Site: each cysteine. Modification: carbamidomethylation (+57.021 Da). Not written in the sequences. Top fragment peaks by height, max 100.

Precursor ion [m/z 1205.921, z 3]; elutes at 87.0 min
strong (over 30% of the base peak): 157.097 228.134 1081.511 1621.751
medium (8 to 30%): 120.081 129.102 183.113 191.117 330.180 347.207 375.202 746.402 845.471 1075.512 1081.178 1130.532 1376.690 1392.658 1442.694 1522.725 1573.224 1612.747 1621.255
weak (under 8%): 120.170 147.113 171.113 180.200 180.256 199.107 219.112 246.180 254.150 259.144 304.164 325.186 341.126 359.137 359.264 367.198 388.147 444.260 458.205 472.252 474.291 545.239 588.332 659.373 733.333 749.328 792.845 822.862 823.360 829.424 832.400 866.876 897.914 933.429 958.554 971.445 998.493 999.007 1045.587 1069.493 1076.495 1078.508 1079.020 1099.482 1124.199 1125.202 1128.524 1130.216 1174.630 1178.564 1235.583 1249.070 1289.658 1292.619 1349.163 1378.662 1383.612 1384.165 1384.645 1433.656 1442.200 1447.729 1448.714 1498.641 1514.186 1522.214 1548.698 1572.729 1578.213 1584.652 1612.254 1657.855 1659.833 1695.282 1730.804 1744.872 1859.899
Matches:
* GVAFPTCVSLNNTVCHNSPLASDESLVSANDIVK (99%)
Intensity explained: 74% | Bonds covered: 29 of 33 | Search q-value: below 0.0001 | Taxon: Marchantia polymorpha | Order taken from the database: G1-V2, T13-V14, H16-N17, P19-L20
Fragment assignments:
y1: 147.113
y2: 246.180
y3: 359.264
y4: 474.291
y5: 588.332
y6: 659.373
y7: 746.402
y8: 845.471
y9: 958.554
y10: 1045.587
y11: 1174.630
y12: 1289.658
y13: 1376.690
y14: 1447.729
y16: 1657.855
y16++: 829.424
y17: 1744.872
y19++: 998.493
y20++: 1078.508
y22++: 1178.564
y23++: 1235.583
y24++: 1292.619
y25++: 1349.163
y26++: 1392.658
y27++: 1442.200
y28++: 1522.214
y29++: 1572.729
y30++: 1621.255
b2: 157.097
b3: 228.134
b4: 375.202
b5: 472.252
b7: 733.333
b8: 832.400
y20-H2O++: 1069.493
y26-NH3++: 1384.165
y30-H2O++: 1612.254
y30-NH3++: 1612.747
b14-H2O: 1442.694
b18-NH3++: 971.445
b20-NH3++: 1076.495
a2: 129.102
a4: 347.207
a5: 444.260
int. VA: 171.113
int. AF-CO: 191.117
int. PT: 199.107
int. AF: 219.112
int. PTC-H2O: 341.126
int. PTC: 359.137
int. SAND: 388.147
int. PTCV: 458.205
int. PTCVS: 545.239
Imm-F: 120.081
y28++ 13C: 1522.725
y29++ 13C: 1573.224
y30++ 13C: 1621.751

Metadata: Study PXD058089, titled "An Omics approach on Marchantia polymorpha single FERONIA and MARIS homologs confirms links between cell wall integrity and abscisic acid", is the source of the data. The analysed material came from Marchantia polymorpha. The sample: run type: fraction series; material: thallus with rhizoids; pooled conditions: Tak-1, Tak-2, Mpfer-1, Mpmri-1; extract: strong cation exchange fractionation; fraction: SCX fraction 8. Proteins were digested with trypsin. Instrument: Q Exactive Plus; fragmentation: HCD.